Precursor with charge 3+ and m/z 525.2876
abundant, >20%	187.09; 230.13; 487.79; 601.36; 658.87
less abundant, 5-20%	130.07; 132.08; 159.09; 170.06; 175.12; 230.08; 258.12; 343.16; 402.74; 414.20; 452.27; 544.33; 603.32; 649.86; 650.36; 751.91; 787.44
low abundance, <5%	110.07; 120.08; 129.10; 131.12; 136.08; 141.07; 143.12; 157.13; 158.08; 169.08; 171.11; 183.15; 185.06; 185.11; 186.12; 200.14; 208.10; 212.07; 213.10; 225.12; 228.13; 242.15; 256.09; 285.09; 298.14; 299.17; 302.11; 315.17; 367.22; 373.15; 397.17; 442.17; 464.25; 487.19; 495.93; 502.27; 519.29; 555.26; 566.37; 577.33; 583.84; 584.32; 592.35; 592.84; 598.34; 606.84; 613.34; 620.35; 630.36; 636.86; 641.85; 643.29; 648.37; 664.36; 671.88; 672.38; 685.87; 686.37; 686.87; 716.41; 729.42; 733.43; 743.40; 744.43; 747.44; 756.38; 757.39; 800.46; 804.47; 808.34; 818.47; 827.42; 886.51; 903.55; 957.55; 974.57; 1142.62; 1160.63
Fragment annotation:
y(1): 175.12
y(5): 620.35
y(6): 733.43
y(6)(2+): 367.22
y(7): 804.47
y(7)(2+): 402.74
y(8): 903.55
y(8)(2+): 452.27
y(9): 974.57
y(9)(2+): 487.79
y(10)(2+): 544.33
y(11)(2+): 601.36
y(12)(2+): 658.87
y(13)(2+): 751.91
b(2): 258.12
b(3): 373.15
b(4): 487.19
y(4)-17: 502.27
y(5)-17: 603.32
y(6)-17: 716.41
y(7)-17: 787.44
y(8)-17: 886.51
y(9)-17: 957.55
y(11)-18(2+): 592.35
y(11)-17(2+): 592.84
y(12)-18(2+): 649.86
y(12)-17(2+): 650.36
y(13)-17(2+): 743.40
a(2): 230.13
int(AV-28): 143.12
int(AV): 171.11
int(NI-28): 200.14
int(NI): 228.13
int(DN): 230.08
int(AVA): 242.15
int(NIA): 299.17
int(WD): 302.11
int(DNI): 343.16
int(DNIA): 414.20
imm(W): 159.09
Suggested sequence: AWDNIAVALTTSRR
Probability correct: 0.99
Alternative assignments: none in contention
Mods: none
Molecular formula: C68H112N22O21
Precursor error: +2.4 ppm
Intensity explained: 68%
Source protein: Alsin (ALS2, Q96Q42)
Organism: Homo sapiens
Precursor neutral mass: 1572.841 Da

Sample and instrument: Species: Homo sapiens. The peptides result from digestion with trypsin. Fragmentation method: HCD.